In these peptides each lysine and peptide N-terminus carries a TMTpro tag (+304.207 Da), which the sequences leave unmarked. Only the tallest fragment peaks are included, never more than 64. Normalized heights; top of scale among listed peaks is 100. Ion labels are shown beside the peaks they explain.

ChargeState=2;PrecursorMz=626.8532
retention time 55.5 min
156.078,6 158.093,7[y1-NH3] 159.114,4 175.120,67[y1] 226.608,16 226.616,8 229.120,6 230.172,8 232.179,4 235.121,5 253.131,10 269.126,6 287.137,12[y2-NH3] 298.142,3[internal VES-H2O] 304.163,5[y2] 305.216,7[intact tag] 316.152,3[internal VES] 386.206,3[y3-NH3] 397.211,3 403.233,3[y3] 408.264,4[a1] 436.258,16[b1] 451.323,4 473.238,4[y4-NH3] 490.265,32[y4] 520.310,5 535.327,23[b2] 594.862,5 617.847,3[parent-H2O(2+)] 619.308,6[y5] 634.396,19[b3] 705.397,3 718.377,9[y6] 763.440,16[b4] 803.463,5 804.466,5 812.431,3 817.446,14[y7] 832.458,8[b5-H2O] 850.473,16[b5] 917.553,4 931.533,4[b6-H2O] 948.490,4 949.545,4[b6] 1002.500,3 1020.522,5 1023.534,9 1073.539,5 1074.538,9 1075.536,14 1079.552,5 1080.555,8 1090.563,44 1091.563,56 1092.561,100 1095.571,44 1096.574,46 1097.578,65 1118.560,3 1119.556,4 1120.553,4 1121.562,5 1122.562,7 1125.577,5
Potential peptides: {"MVVESVER": "99%"}
Monoisotopic mass: 1251.6818 Da
Precursor error: +8.0 ppm
Bond coverage: 7 of 7
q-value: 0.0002
From protein: NGFI-A-binding protein 2 (Nab2, Q61127)
Position in protein: 244-251
Neutral mass: 1251.692 Da
Order not shown by the fragments: none

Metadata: Organism of origin: Mus musculus. The sample: run type: fraction series; material: neocortex; fraction: basic pH fraction 54. Peptides were generated by digestion with trypsin. Spectra were recorded on Orbitrap Exploris 480 using HCD fragmentation.